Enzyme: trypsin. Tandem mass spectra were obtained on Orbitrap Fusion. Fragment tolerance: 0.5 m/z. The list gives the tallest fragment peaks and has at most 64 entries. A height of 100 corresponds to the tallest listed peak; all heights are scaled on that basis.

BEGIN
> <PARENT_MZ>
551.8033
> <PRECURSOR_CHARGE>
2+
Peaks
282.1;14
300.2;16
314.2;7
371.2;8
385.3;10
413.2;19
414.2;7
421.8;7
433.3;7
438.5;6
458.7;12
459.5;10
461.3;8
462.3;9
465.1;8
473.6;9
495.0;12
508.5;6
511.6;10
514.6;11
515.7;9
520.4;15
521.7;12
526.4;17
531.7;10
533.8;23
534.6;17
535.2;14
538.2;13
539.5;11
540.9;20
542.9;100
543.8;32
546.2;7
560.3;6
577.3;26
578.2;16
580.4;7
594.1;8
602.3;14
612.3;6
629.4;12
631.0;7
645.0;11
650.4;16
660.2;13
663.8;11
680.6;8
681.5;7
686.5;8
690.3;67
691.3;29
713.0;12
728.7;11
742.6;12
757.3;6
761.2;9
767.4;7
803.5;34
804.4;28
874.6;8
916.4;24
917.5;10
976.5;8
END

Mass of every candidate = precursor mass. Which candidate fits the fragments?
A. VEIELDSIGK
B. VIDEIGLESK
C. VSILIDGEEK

C.

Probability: 99%
Labelled peaks:
  282.1 b(3)-H2O
  300.2 b(3)
  385.3 a(4)
  413.2 b(4)
  414.2 b(4) isotope
  462.3 y(4)
  508.5 b(5)-H2O
  526.4 b(5)
  542.9 p-H2O++
  560.3 y(5)-NH3
  577.3 y(5)
  690.3 y(6)
  691.3 y(6) isotope
  803.5 y(7)
  916.4 y(8)
  917.5 y(8) isotope